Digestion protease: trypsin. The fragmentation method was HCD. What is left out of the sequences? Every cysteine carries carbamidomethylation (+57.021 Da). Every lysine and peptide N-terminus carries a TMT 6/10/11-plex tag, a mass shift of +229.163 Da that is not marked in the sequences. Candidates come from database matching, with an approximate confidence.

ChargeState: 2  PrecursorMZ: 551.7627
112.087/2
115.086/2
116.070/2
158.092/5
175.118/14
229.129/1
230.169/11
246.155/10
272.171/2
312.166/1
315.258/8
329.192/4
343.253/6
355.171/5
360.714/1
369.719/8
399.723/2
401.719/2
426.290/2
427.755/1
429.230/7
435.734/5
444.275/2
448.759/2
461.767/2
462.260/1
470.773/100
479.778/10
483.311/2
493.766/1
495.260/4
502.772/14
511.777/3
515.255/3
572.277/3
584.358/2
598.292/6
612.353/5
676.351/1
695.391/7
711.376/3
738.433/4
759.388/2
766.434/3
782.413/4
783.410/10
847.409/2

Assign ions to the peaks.
y1 +R (175.118); y2 +A (246.155); b1 +L (343.253); b4 +M(+15.99)GE (676.351); y1-NH3 (158.092); y2-NH3 (229.129); y3-H3PO4 (329.192); y5-H3PO4 (515.255); b2-CH4SO (426.290); b3-CH4SO (483.311); b4-CH4SO (612.353); b5-H3PO4 (759.388); a1 (315.258); precursor-H3PO4++ (502.772); imm(R-NH3) (112.087); whole tag (230.169)

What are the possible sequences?
LM(+15.99)GET(+79.97)AR (almost certain)

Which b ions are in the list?
b1 and b4.

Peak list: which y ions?
y1 and y2.